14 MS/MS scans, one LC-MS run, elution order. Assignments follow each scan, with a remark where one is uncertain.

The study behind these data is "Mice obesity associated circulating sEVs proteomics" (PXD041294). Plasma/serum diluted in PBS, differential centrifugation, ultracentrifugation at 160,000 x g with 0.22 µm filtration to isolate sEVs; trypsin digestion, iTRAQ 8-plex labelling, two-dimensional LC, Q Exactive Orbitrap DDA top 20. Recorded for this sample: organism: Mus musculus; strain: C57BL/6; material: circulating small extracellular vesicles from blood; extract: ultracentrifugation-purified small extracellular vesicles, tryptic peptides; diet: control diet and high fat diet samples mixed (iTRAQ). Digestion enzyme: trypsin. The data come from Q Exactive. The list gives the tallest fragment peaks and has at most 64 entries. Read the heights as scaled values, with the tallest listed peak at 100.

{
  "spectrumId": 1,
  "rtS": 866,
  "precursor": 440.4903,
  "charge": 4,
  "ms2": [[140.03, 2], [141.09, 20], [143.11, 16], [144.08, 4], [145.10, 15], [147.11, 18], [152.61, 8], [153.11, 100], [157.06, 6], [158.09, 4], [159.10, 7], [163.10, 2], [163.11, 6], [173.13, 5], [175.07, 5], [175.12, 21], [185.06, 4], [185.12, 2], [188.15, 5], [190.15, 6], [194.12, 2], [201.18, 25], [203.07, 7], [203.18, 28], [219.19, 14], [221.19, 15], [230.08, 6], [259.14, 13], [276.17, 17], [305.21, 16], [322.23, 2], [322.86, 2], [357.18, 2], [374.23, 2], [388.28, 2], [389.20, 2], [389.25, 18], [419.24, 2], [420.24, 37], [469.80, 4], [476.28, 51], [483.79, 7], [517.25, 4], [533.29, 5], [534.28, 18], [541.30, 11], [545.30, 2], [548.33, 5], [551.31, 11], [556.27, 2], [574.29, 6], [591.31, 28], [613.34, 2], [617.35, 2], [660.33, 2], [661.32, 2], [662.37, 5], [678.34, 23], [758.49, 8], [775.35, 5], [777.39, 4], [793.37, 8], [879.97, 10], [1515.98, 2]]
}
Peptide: (itraq8)-N(deam)NK(itraq8)DSN(deam)SLTR [weak]; else (itraq8)-NN(deam)K(itraq8)DSN(deam)SLTR [weak]
Measured neutral mass: 1757.932 Da
Peak labels, taking the likeliest candidate: 175.12 [y1], 276.17 [y2], 389.25 [y3], 476.28 [y4], 591.31 [y5], 678.34 [y6], 793.37 [y7], 613.34 [y8^2], 420.24 [b1], 534.28 [b2], 483.79 [b3^2], 541.30 [b4^2], 158.09 [y1-NH3], 259.14 [y2-NH3], 574.29 [y5-NH3], 660.33 [y6-H2O], 661.32 [y6-NH3], 775.35 [y7-H2O], 517.25 [b2-NH3], 879.97 [parent^2], 175.07 [int(DS-CO)], 185.06 [int(DS-H2O)], 203.07 [int(DS)], 305.21 [cleaved tag]

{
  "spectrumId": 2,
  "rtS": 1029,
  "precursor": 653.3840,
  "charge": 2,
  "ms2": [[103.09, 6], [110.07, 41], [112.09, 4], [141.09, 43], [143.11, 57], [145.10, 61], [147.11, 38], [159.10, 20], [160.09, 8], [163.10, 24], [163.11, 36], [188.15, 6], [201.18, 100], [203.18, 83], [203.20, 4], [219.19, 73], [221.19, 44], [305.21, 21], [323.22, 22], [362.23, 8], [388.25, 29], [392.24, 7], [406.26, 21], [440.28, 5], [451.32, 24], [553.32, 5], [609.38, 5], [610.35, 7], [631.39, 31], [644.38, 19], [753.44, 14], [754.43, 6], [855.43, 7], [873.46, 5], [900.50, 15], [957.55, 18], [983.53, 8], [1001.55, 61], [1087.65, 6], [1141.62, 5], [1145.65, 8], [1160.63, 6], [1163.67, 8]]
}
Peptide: (itraq8)-TFGSGTK(itraq8) [moderate]
Measured neutral mass: 1304.753 Da
Peak labels: 451.32 [y1], 609.38 [y3], 753.44 [y5], 900.50 [y6], 406.26 [b1], 553.32 [b2], 610.35 [b3], 644.38 [parent-H2O^2], 305.21 [cleaved tag]

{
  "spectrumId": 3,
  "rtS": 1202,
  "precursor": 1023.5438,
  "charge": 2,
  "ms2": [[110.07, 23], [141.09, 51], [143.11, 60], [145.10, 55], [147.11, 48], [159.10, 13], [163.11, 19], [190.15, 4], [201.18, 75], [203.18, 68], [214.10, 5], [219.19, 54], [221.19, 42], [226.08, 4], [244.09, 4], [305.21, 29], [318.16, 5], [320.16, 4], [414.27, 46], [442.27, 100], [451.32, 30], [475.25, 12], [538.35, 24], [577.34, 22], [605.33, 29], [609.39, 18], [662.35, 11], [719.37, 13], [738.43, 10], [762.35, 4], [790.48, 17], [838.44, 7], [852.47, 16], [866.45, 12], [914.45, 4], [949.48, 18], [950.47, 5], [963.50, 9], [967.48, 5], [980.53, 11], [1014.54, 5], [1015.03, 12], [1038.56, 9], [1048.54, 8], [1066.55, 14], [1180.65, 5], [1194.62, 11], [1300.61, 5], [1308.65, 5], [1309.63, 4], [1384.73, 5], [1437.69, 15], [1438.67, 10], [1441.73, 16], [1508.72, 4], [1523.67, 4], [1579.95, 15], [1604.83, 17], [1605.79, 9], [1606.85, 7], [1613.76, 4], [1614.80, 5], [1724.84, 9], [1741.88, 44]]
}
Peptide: (itraq8)-HYGGFTVQNEASK(itraq8) [very strong]
PTMs: an iTRAQ 8-plex tag on the N-terminus and an iTRAQ 8-plex tag on K13; Calculated monoisotopic mass: 2045.0792 Da; Bonds covered: 12 of 12; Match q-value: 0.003; Measured neutral mass: 2045.073 Da; Peptide ends: one end was not made by the enzyme; Residues the ladder does not order: none
Peak labels: 451.32 [y1], 538.35 [y2], 609.39 [y3], 738.43 [y4], 852.47 [y5], 980.53 [y6], 1180.65 [y8], 1384.73 [y10], 1441.73 [y11], 1604.83 [y12], 442.27 [b1], 605.33 [b2], 662.35 [b3], 719.37 [b4], 866.45 [b5], 967.48 [b6], 1066.55 [b7], 1194.62 [b8], 1308.65 [b9], 1437.69 [b10], 1508.72 [b11], 963.50 [y6-NH3], 949.48 [b6-H2O], 475.25 [b6-H2O^2], 1048.54 [b7-H2O], 414.27 [a1], 577.34 [a2], 1038.56 [a7], 1014.54 [parent-H2O^2], 1015.03 [parent-NH3^2], 110.07 [imm. H], 305.21 [cleaved tag]

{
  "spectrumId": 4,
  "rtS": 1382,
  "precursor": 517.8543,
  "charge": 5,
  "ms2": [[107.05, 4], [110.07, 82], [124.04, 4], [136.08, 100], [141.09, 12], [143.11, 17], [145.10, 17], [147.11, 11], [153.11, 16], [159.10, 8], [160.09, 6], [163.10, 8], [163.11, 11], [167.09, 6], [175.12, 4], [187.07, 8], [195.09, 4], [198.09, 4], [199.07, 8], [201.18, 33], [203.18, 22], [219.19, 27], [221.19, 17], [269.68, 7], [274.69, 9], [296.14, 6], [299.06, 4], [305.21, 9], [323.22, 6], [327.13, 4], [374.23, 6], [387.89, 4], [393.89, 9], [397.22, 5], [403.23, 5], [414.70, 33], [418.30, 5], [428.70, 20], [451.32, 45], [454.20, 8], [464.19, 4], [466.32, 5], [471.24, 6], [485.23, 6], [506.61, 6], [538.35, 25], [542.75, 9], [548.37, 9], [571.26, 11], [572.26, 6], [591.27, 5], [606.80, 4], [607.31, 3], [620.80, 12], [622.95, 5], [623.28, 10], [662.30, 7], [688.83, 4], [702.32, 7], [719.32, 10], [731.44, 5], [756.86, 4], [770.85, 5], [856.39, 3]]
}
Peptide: [+304.2054]-C[+45.9877]HAGHLN[+0.9840]GVYHQ[+0.9840]GGTYSK[+304.2054] [weak]; else [+304.2054]-C[+45.9877]HAGHLN[+0.9840]GVYHQGGTYSK[+304.2054] isolated at M+1 [very weak]
Measured neutral mass: 2584.235 Da
Peak labels, taking the likeliest candidate: 451.32 [y1], 538.35 [y2], 269.68 [y2^2], 454.20 [b1], 591.27 [b2], 296.14 [b2^2], 662.30 [b3], 719.32 [b4], 856.39 [b5], 428.70 [b5^2], 485.23 [b6^2], 542.75 [b7^2], 571.26 [b8^2], 620.80 [b9^2], 702.32 [b10^2], 770.85 [b11^2], 167.09 [int(GH-CO)], 187.07 [int(Q[+0.9840]G)], 195.09 [int(GH)], 110.07 [imm. H], 136.08 [imm. Y], 305.21 [cleaved tag]

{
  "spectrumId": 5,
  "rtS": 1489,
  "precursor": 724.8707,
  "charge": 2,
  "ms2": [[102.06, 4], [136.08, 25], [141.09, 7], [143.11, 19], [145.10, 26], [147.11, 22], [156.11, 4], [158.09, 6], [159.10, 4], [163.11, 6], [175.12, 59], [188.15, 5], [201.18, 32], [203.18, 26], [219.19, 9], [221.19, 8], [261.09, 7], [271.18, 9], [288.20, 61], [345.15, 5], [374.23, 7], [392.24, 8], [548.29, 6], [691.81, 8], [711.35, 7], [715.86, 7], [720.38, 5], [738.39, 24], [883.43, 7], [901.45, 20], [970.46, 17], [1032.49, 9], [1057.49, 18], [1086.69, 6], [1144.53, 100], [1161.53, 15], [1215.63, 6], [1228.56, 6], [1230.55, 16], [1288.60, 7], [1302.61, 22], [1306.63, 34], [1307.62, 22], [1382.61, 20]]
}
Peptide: (itraq8)-SSSTAYMELR [moderate]; else (itraq8)-SSSATYMELR [very weak]
Measured neutral mass: 1447.727 Da
Peak labels, taking the likeliest candidate: 175.12 [y1], 288.20 [y2], 548.29 [y4], 711.35 [y5], 883.43 [y7], 970.46 [y8], 1057.49 [y9], 392.24 [b1], 738.39 [b5], 901.45 [b6], 1032.49 [b7], 1161.53 [b8], 158.09 [y1-NH3], 271.18 [y2-NH3], 720.38 [b5-H2O], 715.86 [parent-H2O^2], 261.09 [int(ME)], 102.06 [imm. E], 136.08 [imm. Y]

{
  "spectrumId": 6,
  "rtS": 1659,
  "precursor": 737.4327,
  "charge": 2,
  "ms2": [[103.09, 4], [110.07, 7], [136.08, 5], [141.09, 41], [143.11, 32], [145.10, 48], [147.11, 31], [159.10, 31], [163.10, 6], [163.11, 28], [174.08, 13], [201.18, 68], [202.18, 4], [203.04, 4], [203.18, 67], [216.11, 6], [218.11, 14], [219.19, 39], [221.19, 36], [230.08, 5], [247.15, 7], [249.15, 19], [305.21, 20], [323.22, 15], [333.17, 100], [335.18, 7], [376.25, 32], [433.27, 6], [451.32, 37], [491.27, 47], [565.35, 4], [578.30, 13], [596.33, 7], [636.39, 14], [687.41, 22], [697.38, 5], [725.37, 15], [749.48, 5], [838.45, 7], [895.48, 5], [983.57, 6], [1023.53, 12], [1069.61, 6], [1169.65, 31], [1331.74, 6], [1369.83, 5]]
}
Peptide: (itraq8)-AN(deam)SFLGQK(itraq8) [very strong]
PTMs: an iTRAQ 8-plex tag on the N-terminus, deamidation on N2 and an iTRAQ 8-plex tag on K8; Calculated monoisotopic mass: 1472.8449 Da; Bonds covered: 7 of 7; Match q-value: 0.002; Measured neutral mass: 1472.851 Da; Residues the ladder does not order: none
Peak labels: 451.32 [y1], 636.39 [y3], 749.48 [y4], 983.57 [y6], 376.25 [b1], 491.27 [b2], 578.30 [b3], 725.37 [b4], 838.45 [b5], 895.48 [b6], 1023.53 [b7], 697.38 [a4], 305.21 [cleaved tag]

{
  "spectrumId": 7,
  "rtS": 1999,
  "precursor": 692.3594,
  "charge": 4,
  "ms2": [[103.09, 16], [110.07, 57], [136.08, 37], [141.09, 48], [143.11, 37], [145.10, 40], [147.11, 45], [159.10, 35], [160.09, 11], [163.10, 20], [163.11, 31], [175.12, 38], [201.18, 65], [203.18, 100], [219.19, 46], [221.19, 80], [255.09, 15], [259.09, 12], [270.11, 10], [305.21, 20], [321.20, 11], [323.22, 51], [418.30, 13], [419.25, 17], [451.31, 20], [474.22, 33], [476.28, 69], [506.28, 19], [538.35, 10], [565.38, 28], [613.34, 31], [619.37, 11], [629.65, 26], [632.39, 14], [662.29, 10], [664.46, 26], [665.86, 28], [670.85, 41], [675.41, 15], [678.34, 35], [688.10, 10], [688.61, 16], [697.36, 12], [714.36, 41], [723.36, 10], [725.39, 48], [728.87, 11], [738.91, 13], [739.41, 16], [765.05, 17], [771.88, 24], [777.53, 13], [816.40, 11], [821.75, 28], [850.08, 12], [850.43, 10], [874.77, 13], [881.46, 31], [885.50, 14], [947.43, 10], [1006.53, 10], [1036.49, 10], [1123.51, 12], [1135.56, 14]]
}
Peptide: (itraq8)-NSLFDFQRN(deam)NK(itraq8)DSN(deam)SLTR [weak]; else (itraq8)-NSLFDFQRNN(deam)K(itraq8)DSN(deam)SLTR [very weak]; else (itraq8)-NSLFDFQ(deam)RNNK(itraq8)DSN(deam)SLTR [very weak]
Measured neutral mass: 2765.408 Da
Peak labels, taking the likeliest candidate: 175.12 [y1], 476.28 [y4], 678.34 [y6], 613.34 [y8^2], 419.25 [b1], 506.28 [b2], 619.37 [b3], 881.46 [b5], 714.36 [b9^2], 688.10 [parent-NH3^4], 305.21 [cleaved tag]

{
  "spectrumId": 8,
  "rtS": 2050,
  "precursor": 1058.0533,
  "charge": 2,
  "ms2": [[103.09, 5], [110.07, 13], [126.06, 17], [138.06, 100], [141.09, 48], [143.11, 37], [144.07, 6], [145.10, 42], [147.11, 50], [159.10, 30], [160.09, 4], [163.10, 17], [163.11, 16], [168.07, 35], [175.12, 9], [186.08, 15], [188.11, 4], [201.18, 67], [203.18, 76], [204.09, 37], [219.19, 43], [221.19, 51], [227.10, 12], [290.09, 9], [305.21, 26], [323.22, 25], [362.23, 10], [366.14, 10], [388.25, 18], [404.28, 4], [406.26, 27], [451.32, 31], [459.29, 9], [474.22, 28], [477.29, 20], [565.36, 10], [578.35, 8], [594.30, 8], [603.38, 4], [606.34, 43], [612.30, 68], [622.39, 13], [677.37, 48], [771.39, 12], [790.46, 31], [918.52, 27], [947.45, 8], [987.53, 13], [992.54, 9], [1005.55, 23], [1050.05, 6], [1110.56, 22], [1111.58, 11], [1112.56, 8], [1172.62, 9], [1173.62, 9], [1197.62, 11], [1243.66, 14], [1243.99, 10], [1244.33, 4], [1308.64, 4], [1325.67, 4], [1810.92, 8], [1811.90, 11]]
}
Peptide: [+304.2054]-TAEALQSPELC[+45.9877]GNK[+304.2054] [strong]
Measured neutral mass: 2114.092 Da
Peak labels: 451.32 [y1], 565.36 [y2], 622.39 [y3], 771.39 [y4], 1110.56 [y7], 1325.67 [y9], 406.26 [b1], 477.29 [b2], 606.34 [b3], 677.37 [b4], 790.46 [b5], 918.52 [b6], 1005.55 [b7], 1308.64 [y9-NH3], 459.29 [b2-H2O], 987.53 [b7-H2O], 578.35 [a3]

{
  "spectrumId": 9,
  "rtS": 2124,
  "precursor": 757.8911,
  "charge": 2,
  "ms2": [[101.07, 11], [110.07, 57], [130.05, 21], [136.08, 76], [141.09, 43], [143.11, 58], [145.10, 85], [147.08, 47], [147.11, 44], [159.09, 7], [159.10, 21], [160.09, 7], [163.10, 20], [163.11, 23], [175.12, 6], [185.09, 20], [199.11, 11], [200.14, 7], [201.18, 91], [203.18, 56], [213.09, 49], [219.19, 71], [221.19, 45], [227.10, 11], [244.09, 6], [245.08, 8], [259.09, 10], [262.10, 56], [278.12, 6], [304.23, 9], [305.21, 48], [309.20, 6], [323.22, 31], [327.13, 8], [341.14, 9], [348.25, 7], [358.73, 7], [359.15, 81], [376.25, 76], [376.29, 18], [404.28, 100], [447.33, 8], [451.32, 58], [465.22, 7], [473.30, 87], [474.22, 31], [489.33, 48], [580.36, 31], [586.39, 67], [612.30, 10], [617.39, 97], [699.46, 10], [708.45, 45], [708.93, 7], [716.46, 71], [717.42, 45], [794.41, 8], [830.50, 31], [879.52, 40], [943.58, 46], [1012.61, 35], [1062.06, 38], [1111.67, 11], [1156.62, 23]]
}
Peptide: (itraq8)-AIQVYYNPDQ [very strong]
PTMs: an iTRAQ 8-plex tag on the N-terminus; Calculated monoisotopic mass: 1513.7720 Da; Bonds covered: 8 of 9; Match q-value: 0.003; Measured neutral mass: 1513.768 Da; Peptide ends: one end was not made by the enzyme; Residues the ladder does not order: Y6-N7
Peak labels: 147.08 [y1], 262.10 [y2], 359.15 [y3], 376.25 [b1], 489.33 [b2], 617.39 [b3], 716.46 [b4], 879.52 [b5], 1156.62 [b7], 130.05 [y1-NH3], 244.09 [y2-H2O], 245.08 [y2-NH3], 341.14 [y3-H2O], 348.25 [a1], 101.07 [imm. Q], 136.08 [imm. Y], 305.21 [cleaved tag]

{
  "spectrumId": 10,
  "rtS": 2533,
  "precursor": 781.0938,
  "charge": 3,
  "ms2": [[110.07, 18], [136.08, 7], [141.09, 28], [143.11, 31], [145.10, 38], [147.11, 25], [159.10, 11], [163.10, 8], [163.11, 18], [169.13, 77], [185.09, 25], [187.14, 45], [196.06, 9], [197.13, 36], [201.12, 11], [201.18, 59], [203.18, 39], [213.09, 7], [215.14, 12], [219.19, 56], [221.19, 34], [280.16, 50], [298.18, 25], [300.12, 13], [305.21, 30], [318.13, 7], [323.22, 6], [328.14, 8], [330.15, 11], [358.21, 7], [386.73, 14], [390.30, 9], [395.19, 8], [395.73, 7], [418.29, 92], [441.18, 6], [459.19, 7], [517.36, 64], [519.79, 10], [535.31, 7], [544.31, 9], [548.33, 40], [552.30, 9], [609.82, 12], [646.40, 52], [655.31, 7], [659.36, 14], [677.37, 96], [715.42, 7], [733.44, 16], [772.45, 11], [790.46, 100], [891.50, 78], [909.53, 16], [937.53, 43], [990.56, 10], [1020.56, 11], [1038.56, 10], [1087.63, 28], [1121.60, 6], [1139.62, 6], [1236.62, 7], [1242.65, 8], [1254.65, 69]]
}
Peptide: (itraq8)-LVESGFTTDPVTIEN(-nh3)K(itraq8) [moderate]
Measured neutral mass: 2340.260 Da
Peak labels: 548.33 [y2], 677.37 [y3], 395.73 [y4^2], 891.50 [y5], 990.56 [y6], 1087.63 [y7], 544.31 [y7^2], 418.29 [b1], 517.36 [b2], 646.40 [b3], 733.44 [b4], 790.46 [b5], 937.53 [b6], 1038.56 [b7], 1139.62 [b8], 1254.65 [b9], 659.36 [y3-H2O], 386.73 [y4-H2O^2], 535.31 [y7-H2O^2], 715.42 [b4-H2O], 772.45 [b5-H2O], 1020.56 [b7-H2O], 1121.60 [b8-H2O], 390.30 [a1], 909.53 [a6], 169.13 [int(PV-CO)], 185.09 [int(DP-CO)], 187.14 [int(TI-CO)], 197.13 [int(PV)], 201.12 [int(VT)], 213.09 [int(DP)], 215.14 [int(TI)], 280.16 [int(PVT-H2O)], 298.18 [int(PVT)], 300.12 [int(TTD-H2O)], 318.13 [int(TTD)], 305.21 [cleaved tag]

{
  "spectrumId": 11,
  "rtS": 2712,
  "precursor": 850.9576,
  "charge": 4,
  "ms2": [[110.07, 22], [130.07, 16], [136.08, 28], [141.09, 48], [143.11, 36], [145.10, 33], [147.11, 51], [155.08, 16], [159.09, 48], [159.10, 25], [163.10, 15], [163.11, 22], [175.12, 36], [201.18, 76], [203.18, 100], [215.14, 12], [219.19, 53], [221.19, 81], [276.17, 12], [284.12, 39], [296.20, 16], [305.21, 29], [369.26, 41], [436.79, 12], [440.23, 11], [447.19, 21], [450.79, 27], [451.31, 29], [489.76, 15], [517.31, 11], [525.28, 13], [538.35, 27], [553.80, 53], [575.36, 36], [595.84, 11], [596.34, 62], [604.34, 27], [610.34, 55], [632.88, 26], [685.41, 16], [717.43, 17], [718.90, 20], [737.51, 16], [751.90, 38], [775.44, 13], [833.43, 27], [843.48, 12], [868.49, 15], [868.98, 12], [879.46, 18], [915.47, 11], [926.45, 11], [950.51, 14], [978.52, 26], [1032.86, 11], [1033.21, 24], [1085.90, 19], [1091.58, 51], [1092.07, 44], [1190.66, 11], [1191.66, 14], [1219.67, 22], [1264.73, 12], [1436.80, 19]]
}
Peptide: [+304.2054]-K[+304.2054]YC[+45.9877]GLPGEYWLGN[+0.9840]DK[+304.2054]ISQLTR [strong]
Measured neutral mass: 3399.801 Da
Peak labels: 175.12 [y1], 276.17 [y2], 517.31 [y4], 604.34 [y5], 717.43 [y6], 575.36 [y7^2], 1264.73 [y8], 632.88 [y8^2], 1436.80 [y10], 718.90 [y10^2], 775.44 [y11^2], 868.49 [y12^2], 1091.58 [y16^2], 737.51 [b1], 369.26 [b1^2], 450.79 [b2^2], 525.28 [b3^2], 553.80 [b4^2], 1219.67 [b5], 610.34 [b5^2], 751.90 [b8^2], 833.43 [b9^2], 926.45 [b10^2], 284.12 [int(PGE)], 447.19 [int(PGEY)], 136.08 [imm. Y], 159.09 [imm. W]

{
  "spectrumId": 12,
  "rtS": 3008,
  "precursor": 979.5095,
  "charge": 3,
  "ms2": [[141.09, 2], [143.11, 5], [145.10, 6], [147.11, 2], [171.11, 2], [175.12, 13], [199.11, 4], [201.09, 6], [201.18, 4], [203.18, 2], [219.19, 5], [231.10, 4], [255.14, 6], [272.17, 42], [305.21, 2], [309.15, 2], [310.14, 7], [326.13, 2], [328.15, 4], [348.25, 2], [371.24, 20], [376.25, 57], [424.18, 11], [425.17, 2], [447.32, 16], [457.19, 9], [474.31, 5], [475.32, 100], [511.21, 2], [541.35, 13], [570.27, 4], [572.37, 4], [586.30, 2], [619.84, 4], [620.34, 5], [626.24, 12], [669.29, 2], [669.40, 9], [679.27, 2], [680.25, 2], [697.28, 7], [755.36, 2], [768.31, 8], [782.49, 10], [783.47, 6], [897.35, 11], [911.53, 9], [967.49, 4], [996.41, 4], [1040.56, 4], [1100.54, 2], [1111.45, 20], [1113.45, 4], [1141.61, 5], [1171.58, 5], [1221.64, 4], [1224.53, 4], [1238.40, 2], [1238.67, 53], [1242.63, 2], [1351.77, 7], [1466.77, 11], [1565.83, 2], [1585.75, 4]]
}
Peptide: (itraq8)-AVPPNN(deam)SN(deam)AAEVDLPTEELQGLVPR [moderate]; else (itraq8)-AVPPN(deam)NSN(deam)AAEVDLPTEELQGLVPR [very weak]; else (itraq8)-AVPPN(deam)N(deam)SNAAEVDLPTEELQGLVPR [very weak]
Measured neutral mass: 2935.507 Da
Peak labels, taking the likeliest candidate: 175.12 [y1], 272.17 [y2], 371.24 [y3], 541.35 [y5], 669.40 [y6], 782.49 [y7], 911.53 [y8], 1040.56 [y9], 1141.61 [y10], 1238.67 [y11], 619.84 [y11^2], 1351.77 [y12], 1466.77 [y13], 1565.83 [y14], 376.25 [b1], 475.32 [b2], 572.37 [b3], 783.47 [b5], 1100.54 [b8], 1171.58 [b9], 1242.63 [b10], 1585.75 [b13], 255.14 [y2-NH3], 1221.64 [y11-NH3], 967.49 [y18-H2O^2], 348.25 [a1], 447.32 [a2], 171.11 [int(GL)], 199.11 [int(PT)], 201.09 [int(AE)], 231.10 [int(TE)], 309.15 [int(PPN)], 310.14 [int(PTE-H2O)], 328.15 [int(PTE)], 424.18 [int(PPNN(deam))], 457.19 [int(PTEE)], 511.21 [int(PPNN(deam)S)], 570.27 [int(PTEEL)], 626.24 [int(PPNN(deam)SN(deam))], 305.21 [cleaved tag], 620.34 [y11^2+i]

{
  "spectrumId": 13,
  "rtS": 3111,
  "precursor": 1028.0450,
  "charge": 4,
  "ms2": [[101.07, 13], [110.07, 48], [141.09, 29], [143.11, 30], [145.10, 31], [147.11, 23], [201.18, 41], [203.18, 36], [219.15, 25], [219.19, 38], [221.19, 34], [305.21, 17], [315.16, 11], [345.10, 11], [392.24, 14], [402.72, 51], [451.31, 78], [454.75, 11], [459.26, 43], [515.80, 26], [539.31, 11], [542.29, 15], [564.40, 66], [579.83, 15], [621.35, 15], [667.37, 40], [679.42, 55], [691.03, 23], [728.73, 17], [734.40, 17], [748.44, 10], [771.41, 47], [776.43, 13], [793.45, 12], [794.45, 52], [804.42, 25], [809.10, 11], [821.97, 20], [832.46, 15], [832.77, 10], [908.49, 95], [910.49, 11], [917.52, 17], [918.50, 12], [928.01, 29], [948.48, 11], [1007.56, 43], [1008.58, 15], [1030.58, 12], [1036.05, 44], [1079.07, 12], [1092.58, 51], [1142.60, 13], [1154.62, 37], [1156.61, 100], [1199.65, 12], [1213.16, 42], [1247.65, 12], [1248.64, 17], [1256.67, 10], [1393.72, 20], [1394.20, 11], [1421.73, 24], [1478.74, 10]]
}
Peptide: (itraq8)-SFQHLLQTLNRPDSELQLSTGN(deam)GLFVNN(deam)DLK(itraq8) [strong]
PTMs: an iTRAQ 8-plex tag on the N-terminus, deamidation on N22, deamidation on N28 and an iTRAQ 8-plex tag on K31; Calculated monoisotopic mass: 4108.1690 Da; Bonds covered: 22 of 30; Measured neutral mass: 4108.151 Da; Residues the ladder does not order: T8-R11, P12-D13, S14-E15, T20-G23
Peak labels: 451.31 [y1], 564.40 [y2], 679.42 [y3], 794.45 [y4], 908.49 [y5], 454.75 [y5^2], 1007.56 [y6], 1154.62 [y7], 392.24 [b1], 539.31 [b2], 667.37 [b3], 804.42 [b4], 402.72 [b4^2], 917.52 [b5], 459.26 [b5^2], 1030.58 [b6], 515.80 [b6^2], 579.83 [b7^2], 821.97 [b11^2], 928.01 [b13^2], 1036.05 [b15^2], 691.03 [b15^3], 1092.58 [b16^2], 728.73 [b16^3], 1156.61 [b17^2], 771.41 [b17^3], 1213.16 [b18^2], 809.10 [b18^3], 1256.67 [b19^2], 1421.73 [b23^2], 776.43 [y4-H2O], 1478.74 [y11-H2O], 621.35 [b8-H2O^2], 1247.65 [b19-H2O^2], 345.10 [int(NN(deam)D)], 101.07 [imm. Q], 110.07 [imm. H], 305.21 [cleaved tag]

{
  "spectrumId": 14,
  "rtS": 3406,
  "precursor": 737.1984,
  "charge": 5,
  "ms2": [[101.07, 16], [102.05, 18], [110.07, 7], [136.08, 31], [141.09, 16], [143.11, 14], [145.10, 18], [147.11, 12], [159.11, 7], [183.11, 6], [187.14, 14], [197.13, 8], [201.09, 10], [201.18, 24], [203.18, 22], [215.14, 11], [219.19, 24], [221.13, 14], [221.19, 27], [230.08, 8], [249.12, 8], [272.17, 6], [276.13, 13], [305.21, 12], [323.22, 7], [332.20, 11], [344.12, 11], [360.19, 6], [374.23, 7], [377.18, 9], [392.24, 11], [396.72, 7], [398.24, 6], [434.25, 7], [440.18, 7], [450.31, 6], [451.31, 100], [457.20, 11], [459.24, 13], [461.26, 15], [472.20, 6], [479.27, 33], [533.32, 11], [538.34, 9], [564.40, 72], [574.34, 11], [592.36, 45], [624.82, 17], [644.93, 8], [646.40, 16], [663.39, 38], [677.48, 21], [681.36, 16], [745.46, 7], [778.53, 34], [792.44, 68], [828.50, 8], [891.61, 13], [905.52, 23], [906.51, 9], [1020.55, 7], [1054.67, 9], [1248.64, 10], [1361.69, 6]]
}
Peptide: (itraq8)-SSIAELN(deam)NNIQSVSDTSSVTFQYLTLLK(itraq8) [strong]; else (itraq8)-SSIAELNN(deam)NIQSVSDTSSVTFQYLTLLK(itraq8) [very weak]; else (itraq8)-SSIAELNNN(deam)IQSVSDTSSVTFQYLTLLK(itraq8) [very weak]
PTMs: an iTRAQ 8-plex tag on the N-terminus, deamidation on N7 and an iTRAQ 8-plex tag on K28; Calculated monoisotopic mass: 3680.9610 Da; Bonds covered: 15 of 27; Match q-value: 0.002; Measured neutral mass: 3680.956 Da; Residues the ladder does not order: Q11-Q22
Peak labels, taking the likeliest candidate: 451.31 [y1], 564.40 [y2], 677.48 [y3], 778.53 [y4], 891.61 [y5], 1054.67 [y6], 392.24 [b1], 479.27 [b2], 592.36 [b3], 663.39 [b4], 792.44 [b5], 905.52 [b6], 1020.55 [b7], 1248.64 [b9], 1361.69 [b10], 461.26 [b2-H2O], 574.34 [b3-H2O], 187.14 [int(LT-CO)], 197.13 [int(LT-H2O)], 201.09 [int(AE)], 215.14 [int(LT)], 221.13 [int(TF-CO)], 230.08 [int(N(deam)N)], 249.12 [int(TF)], 276.13 [int(FQ)], 344.12 [int(N(deam)NN)], 377.18 [int(TFQ)], 457.20 [int(LN(deam)NN)], 472.20 [int(ELN(deam)N)], 101.07 [imm. Q], 102.05 [imm. E], 136.08 [imm. Y], 305.21 [cleaved tag]